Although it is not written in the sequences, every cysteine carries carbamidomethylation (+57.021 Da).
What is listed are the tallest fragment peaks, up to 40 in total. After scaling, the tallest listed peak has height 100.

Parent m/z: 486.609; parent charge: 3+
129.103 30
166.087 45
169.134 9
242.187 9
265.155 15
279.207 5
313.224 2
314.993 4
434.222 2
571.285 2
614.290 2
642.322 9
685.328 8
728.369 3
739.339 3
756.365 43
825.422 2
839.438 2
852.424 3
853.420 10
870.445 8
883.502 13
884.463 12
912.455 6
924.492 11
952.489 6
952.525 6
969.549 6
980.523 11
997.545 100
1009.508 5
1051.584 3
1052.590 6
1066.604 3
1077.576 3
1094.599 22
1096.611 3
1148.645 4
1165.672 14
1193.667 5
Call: LKAAIRDDNPVVF
How sure: 98%
Molecular formula: C66H108N18O19 | Theoretical neutral mass: 1456.8038 Da | Explained intensity: 54% | Bonds covered: 7 of 12 | Protein match: Pyruvate dehydrogenase E1 component subunit beta, mitochondrial (pdhb-1, O44451) | Measured neutral mass: 1456.805 Da
Assignments: 166.087 (y1) | 265.155 (y2) | 242.187 (b2) | 313.224 (b3) | 883.502 (b8) | 997.545 (b9) | 1094.599 (b10) | 1193.667 (b11) | 980.523 (b9-NH3) | 1077.576 (b10-NH3) | 969.549 (a9) | 1066.604 (a10) | 1165.672 (a11)

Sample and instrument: Material from Caenorhabditis elegans was analysed. Conditions of this sample: strain: syp-4::ha(ie29); gfp::cosa-1(meIs8); genotype: HA-tagged SYP-4, GFP-tagged COSA-1; material: meiotic nuclei from germline; time: young adult (48 hours after L1); medium: peptone-enriched nematode growth medium with E. coli OP50; treatment: bait: anti-HA antibody (SYP-4::HA); extract: anti-HA immunoprecipitation, in-gel digestion. Digestion enzyme: chymotrypsin.